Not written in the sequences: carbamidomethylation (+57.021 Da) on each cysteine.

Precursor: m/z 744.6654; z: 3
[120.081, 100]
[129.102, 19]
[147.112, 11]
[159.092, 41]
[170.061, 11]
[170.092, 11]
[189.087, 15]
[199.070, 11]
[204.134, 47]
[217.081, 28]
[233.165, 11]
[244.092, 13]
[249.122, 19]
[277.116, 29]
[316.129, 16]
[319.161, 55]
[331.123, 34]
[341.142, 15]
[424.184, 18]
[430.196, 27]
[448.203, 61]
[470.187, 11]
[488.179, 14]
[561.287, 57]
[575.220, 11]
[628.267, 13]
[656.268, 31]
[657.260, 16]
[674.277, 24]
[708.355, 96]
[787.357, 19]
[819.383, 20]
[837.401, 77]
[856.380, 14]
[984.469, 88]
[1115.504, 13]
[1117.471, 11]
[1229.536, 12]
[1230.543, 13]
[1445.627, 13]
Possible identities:
1) WEDGSVISENMFEFLEDGK, probability 0.99
Precursor error: +0.7 ppm
Backbone bonds with an ion: 14 of 18
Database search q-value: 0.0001
From protein: C-type lectin domain family 1 member B (CLEC1B, Q9P126)
Protein's organism: Homo sapiens
Peak labels:
120.081,Imm-F
129.102,y1-H2O
147.112,y1
159.092,Imm-W
189.087,int. SE-CO
199.070,int. SE-H2O
204.134,y2
217.081,int. SE
244.092,int. EN
249.122,int. FE-CO
277.116,int. FE
316.129,b2
319.161,y3
331.123,int. SEN
424.184,int. FEF
430.196,y4-H2O
448.203,y4
488.179,b4
561.287,y5
656.268,b6-H2O
674.277,b6
708.355,y6
787.357,b7
819.383,y7-H2O
837.401,y7
856.380,b8-H2O
984.469,y8
1115.504,y9
1117.471,b10
1229.536,y10
1230.543,y10 M+1
1445.627,y12

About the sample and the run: This sample is of Homo sapiens origin. Conditions of this sample: material: L-PRF conditioned medium; extract: conditioned medium, 3 kDa ultrafiltration. The protease used was trypsin. The mass spectrometer used was LTQ Orbitrap Elite, with HCD as the fragmentation method.